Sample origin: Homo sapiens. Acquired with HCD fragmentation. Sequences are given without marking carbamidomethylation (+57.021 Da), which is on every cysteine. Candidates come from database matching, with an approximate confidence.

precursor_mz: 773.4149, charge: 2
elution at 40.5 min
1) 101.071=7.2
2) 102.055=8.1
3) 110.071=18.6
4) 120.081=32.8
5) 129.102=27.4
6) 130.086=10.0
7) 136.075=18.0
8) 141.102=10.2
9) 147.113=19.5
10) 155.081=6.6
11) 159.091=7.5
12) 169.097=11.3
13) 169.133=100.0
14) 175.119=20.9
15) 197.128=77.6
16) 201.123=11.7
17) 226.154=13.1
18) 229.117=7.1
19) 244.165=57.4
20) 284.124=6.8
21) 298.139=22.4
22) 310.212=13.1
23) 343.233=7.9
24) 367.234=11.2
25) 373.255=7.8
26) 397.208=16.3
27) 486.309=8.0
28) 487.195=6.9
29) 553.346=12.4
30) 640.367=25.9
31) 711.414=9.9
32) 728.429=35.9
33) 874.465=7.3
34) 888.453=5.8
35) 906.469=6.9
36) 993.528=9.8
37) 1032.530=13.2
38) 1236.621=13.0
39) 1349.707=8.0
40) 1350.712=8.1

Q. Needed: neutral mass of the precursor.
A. It comes to 1544.815 Da, via (m/z − 1.00728) × 2.

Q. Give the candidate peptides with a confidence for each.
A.
1. PVLGFGTYAPAEVPK: 0.99

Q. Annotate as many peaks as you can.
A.
y1: 147.11
y2: 244.17
y3: 343.23
y6: 640.37
y8: 874.47
y10: 1032.53
y12: 1236.62
y13: 1349.71
b2: 197.13
b3: 310.21
b4: 367.23
b9: 906.47
y1-H2O: 129.10
y1-NH3: 130.09
y2-H2O: 226.15
b9-H2O: 888.45
a2: 169.13
int. AP-CO: 141.10
int. AP: 169.10
int. EV-CO: 201.12
int. EV: 229.12
int. PAE: 298.14
int. PAEV: 397.21
imm. E: 102.06
imm. F: 120.08
imm. Y: 136.08
y13 isotope: 1350.71

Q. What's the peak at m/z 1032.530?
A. Ion y10 is the peak at m/z 1032.530: the last 10 residues (GTYAPAEVPK), charge 1+.

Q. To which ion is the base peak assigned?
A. The ion a2 accounts for m/z 169.133: the first 2 residues (PV), charge 1+, minus CO.

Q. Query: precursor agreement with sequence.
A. -5.6 ppm, based on a calculated m/z of 773.4192.

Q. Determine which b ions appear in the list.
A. b2, b3, b4 and b9.